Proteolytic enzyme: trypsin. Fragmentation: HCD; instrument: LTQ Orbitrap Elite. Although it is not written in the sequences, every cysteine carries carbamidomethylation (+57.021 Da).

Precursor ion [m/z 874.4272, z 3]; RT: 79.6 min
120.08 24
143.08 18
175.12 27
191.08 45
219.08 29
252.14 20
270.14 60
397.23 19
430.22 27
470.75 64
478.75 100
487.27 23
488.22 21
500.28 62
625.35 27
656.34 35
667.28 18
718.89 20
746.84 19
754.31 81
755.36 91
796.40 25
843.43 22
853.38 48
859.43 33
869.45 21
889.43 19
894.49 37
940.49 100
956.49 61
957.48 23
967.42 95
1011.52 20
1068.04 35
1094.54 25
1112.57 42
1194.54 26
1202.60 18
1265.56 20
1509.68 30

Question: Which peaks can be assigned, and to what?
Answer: 175.12 (y1 +R) | 500.28 (y4 +PLD) | 667.28 (y5 +S(+79.97)) | 754.31 (y6 +S) | 853.38 (y7 +V) | 967.42 (y8 +N) | 1194.54 (y10 +NL) | 1265.56 (y11 +A) | 1509.68 (y13 +PF) | 755.36 (y13++) | 219.08 (b2 +SM) | 488.22 (b5 +PAT) | 940.49 (b9) | 1011.52 (b10 +A) | 1112.57 (b11 +T) | 656.34 (y6-H3PO4) | 869.45 (y8-H3PO4) | 746.84 (y13-NH3++) | 889.43 (y16-NH3++) | 1094.54 (b11-H2O) | 191.08 (a2) | 252.14 (PAT-H2O internal) | 270.14 (PAT internal) | 625.35 (PLELAT internal) | 120.08 (imm. F)

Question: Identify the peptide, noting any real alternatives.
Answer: SMPATPLELATPFANLNVSS(+79.97)PLDR, probability 98%

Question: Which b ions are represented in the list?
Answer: b2, b5, b9, b10 and b11.

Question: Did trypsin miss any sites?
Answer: No missed cleavages.

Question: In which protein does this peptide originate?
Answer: RNA-binding post-transcriptional regulator cip2 (cip2, Q09868), residues 516 to 539.

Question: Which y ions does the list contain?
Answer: y1, y4, y5, y6, y7, y8, y10, y11 and y13.